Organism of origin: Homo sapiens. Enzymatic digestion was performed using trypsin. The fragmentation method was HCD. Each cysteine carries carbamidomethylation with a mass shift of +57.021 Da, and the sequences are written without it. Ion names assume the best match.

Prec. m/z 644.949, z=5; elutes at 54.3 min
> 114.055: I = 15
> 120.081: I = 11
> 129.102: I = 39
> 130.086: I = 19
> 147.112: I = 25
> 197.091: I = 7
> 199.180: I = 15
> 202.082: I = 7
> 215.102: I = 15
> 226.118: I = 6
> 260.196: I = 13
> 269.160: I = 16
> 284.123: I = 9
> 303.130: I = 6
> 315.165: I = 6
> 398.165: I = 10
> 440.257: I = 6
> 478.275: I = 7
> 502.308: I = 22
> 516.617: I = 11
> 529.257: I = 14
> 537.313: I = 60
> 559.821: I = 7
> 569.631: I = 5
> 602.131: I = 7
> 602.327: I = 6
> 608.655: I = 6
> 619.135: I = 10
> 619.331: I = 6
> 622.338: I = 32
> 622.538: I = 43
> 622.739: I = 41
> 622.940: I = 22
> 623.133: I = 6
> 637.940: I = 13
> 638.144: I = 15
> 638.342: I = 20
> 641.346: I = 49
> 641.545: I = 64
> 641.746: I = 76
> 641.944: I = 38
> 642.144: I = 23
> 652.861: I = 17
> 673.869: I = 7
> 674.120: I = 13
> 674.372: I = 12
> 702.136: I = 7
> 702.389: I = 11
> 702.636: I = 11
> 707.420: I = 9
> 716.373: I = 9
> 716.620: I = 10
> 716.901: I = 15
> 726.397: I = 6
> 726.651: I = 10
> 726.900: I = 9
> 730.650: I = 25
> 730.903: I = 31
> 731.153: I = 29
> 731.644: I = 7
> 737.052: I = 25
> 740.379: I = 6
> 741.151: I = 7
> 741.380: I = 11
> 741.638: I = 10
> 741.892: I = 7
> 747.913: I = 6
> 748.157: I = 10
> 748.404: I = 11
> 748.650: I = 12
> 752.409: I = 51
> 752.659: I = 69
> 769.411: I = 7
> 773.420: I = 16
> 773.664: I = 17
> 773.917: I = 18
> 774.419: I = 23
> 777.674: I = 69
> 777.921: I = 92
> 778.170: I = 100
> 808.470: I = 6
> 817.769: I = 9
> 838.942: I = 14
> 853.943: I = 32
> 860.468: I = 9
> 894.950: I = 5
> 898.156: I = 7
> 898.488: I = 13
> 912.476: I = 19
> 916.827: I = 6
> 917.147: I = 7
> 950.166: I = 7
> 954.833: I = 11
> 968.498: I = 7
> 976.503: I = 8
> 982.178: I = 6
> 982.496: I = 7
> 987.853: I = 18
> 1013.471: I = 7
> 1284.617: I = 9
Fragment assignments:
* 114.055 = b1
* 120.081 = immonium F
* 129.102 = y1-H2O
* 130.086 = y1-NH3
* 147.112 = y1
* 197.091 = b2-H2O
* 215.102 = b2
* 260.196 = y2
* 284.123 = b3-H2O
* 303.130 = internal-TSN
* 315.165 = internal-SNL
* 398.165 = b4-H2O
* 478.275 = y11+++
* 502.308 = y8++
* 516.617 = y12+++
* 529.257 = b5
* 559.821 = y9++
* 602.131 = y25^5
* 602.327 = y25^5 isotope
* 608.655 = y14+++
* 622.338 = y26^5
* 622.538 = y26^5 isotope
* 622.739 = y26^5 2nd isotope
* 622.940 = y26^5 3rd isotope
* 641.346 = precursor-H2O^5
* 641.545 = precursor-NH3^5
* 641.746 = precursor-NH3^5 isotope
* 641.944 = precursor-NH3^5 2nd isotope
* 642.144 = precursor-NH3^5 3rd isotope
* 652.861 = y10++
* 716.901 = y11++
* 737.052 = y18+++
* 774.419 = y12++
* 817.769 = y20+++
* 838.942 = y13++
* 860.468 = y21+++
* 894.950 = b16++
* 898.156 = y22+++
* 898.488 = y22+++ isotope
* 912.476 = y14++
* 954.833 = b24+++
* 976.503 = y15++
* 987.853 = b25+++
Proposed sequence: (ac)-ATSNLLKNKGSLQFEDKWDFMRPIVLK - very high
Theoretical neutral mass: 3219.7114 Da
Matched intensity: 46%
Backbone bonds with an ion: 17 of 26
Protein match: Cullin-5 (CUL5, Q93034)
Protein positions: 2-28
Species: Homo sapiens
Measured neutral mass: 3219.709 Da